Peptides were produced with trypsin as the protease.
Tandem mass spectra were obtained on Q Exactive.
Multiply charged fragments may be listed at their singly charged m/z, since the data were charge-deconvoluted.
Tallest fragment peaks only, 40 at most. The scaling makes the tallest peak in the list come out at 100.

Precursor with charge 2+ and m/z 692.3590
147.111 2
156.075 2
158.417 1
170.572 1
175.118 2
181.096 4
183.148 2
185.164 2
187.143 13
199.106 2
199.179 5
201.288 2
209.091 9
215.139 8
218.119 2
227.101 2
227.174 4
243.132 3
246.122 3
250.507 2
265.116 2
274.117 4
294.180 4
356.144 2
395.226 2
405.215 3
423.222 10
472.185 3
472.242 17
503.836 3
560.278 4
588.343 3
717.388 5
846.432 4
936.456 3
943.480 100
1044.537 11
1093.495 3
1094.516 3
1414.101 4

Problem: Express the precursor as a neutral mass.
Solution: Neutral mass = 2 × (m/z − 1.00728) = 1382.703 Da.

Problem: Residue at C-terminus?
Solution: R (arginine).

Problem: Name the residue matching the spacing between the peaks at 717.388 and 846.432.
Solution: Observed difference: 129.044. Matching residue: glutamate (E). Residue mass: 129.043.

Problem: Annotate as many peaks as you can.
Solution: 175.12 (y1 +R) | 588.34 (y5) | 717.39 (y6 +E) | 846.43 (y7 +E) | 943.48 (y8 +P) | 472.24 (y8 2+) | 1044.54 (y9 +T) | 227.10 (b2 +EP) | 209.09 (b2-H2O) | 423.22 (b4-H2O) | 1093.50 (b10-NH3) | 199.11 (a2) | 187.14 (int. LT-CO) | 215.14 (int. LT) | 356.14 (int. PEE)

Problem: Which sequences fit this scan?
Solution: EPLTPEEVQSVR [high]